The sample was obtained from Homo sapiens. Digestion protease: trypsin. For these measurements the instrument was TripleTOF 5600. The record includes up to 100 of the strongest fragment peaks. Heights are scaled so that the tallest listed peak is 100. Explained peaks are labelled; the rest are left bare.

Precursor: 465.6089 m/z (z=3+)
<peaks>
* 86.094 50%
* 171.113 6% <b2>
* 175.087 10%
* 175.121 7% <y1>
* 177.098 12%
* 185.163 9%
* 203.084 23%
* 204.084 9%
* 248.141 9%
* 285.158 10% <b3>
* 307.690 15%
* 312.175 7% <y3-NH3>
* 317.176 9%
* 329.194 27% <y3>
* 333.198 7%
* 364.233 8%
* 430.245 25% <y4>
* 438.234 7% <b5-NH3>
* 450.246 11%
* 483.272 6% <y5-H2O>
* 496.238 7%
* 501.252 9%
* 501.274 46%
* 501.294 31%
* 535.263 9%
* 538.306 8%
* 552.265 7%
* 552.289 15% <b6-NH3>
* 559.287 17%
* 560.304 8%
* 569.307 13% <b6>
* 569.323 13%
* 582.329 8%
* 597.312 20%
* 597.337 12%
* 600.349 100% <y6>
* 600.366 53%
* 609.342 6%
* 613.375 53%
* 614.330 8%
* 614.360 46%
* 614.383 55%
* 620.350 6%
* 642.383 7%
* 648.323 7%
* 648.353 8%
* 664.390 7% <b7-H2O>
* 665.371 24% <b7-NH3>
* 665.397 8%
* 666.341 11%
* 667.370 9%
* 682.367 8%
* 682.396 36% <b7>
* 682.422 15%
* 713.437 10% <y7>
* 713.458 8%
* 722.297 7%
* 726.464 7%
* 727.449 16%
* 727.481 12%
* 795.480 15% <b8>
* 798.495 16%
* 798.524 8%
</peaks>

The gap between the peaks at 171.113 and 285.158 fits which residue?
Observed 114.045, residue mass 114.043, matched to asparagine (N).

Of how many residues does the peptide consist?
The peptide is 14 residues long.

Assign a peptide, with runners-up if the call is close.
LGNGINIIVATPGR, very strong, 99%

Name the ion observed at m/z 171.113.
m/z 171.113 corresponds to b2, i.e. the first 2 residues (LG), charge 1+.

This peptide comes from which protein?
ATP-dependent RNA helicase DDX18 (DDX18, Q9NVP1), residues 298 to 311.